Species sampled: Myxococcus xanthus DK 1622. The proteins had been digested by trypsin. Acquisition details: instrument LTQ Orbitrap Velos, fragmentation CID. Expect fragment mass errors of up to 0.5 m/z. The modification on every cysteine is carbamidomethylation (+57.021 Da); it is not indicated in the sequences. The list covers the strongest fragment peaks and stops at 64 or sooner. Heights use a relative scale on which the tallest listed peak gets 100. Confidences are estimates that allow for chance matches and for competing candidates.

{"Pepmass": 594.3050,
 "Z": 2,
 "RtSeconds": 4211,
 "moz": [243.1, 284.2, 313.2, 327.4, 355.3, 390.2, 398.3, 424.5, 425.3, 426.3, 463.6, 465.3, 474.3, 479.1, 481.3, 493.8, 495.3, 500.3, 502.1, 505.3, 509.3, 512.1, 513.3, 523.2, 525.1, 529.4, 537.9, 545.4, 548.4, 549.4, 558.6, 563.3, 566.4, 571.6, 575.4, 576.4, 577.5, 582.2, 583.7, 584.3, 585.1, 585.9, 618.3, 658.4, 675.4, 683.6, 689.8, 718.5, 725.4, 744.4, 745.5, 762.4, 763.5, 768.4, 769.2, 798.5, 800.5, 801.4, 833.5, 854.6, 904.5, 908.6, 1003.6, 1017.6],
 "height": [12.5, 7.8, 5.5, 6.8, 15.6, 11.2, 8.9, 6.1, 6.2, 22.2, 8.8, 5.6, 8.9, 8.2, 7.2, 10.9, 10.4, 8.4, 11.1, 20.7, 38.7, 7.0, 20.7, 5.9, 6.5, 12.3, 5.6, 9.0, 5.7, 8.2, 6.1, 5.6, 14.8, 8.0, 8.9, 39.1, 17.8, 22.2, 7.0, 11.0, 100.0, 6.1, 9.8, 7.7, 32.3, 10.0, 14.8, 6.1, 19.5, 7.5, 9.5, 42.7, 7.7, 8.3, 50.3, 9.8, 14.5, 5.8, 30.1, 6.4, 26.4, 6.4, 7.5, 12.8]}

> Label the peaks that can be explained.
585.1 is precursor-H2O^2 | 762.4 is y7 | 509.3 is y10^2 | 675.4 is y6 | 833.5 is y8 | 904.5 is y9 | 426.3 is b5 | 505.3 is y4 | 513.3 is b6 | 355.3 is b4 | 1017.6 is y10 | 243.1 is y2 | 390.2 is y3 | 495.3 is b6-H2O | 683.6 is b8 | 798.5 is b9 | 618.3 is y5 | 398.3 is a5 | 284.2 is b3 | 763.5 is y7+i | 744.4 is y7-H2O | 327.4 is a4

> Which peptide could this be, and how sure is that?
AVLAASGLDFSH (prob. 99%)

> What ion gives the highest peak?
mz=585.1; ion=precursor-H2O^2; description=the whole peptide after loss of water

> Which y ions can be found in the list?
y2, y3, y4, y5, y6, y7, y8, y9 and y10.

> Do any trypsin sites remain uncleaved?
It has none.